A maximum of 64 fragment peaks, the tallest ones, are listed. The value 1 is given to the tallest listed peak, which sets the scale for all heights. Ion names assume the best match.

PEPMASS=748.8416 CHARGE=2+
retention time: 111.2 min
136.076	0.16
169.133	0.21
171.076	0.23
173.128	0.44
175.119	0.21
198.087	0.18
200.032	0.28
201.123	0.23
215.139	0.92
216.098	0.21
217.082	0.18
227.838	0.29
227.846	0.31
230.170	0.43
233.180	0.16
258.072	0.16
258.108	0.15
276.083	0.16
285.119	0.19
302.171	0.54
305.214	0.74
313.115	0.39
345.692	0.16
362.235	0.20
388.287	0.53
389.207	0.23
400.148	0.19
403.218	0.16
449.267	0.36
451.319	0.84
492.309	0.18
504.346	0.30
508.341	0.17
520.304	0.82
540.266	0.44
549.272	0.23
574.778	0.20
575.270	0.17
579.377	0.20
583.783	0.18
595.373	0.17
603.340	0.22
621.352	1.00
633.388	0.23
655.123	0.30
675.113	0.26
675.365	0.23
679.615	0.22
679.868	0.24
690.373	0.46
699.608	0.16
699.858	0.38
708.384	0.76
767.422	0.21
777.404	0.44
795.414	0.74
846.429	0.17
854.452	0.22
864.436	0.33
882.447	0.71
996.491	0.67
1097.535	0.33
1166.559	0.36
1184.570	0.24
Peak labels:
* 200.03 = y1
* 313.12 = y2
* 400.15 = y3
* 362.24 = b1
* 449.27 = b2
* 520.30 = b3
* 621.35 = b4
* 708.38 = b5
* 795.41 = b6
* 882.45 = b7
* 996.49 = b8
* 1097.54 = b9
* 1184.57 = b10
* 215.14 = y2-H3PO4
* 302.17 = y3-H3PO4
* 403.22 = y4-H3PO4
* 603.34 = b4-H2O
* 690.37 = b5-H2O
* 777.40 = b6-H2O
* 864.44 = b7-H2O
* 1166.56 = b10-H2O
* 492.31 = a3
* 767.42 = a6
* 854.45 = a7
* 699.86 = p-H3PO4++
* 173.13 = internal SL-CO
* 198.09 = internal NT-H2O
* 201.12 = internal SL
* 216.10 = internal NT
* 305.21 = cleaved tag
Best match: (+304.21)-GSATSSSNTSLT(+79.97), favoured or (+304.21)-GSATSSSNTS(+79.97)LT, outside chance
Protein's organism: Homo sapiens | Measured neutral mass: 1495.669 Da

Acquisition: Biological source: Homo sapiens. Experimental condition: method: TMTpro 18-plex, Orbitrap HCD MS2. The protein sample was treated with trypsin for digestion. Fragmentation used: HCD.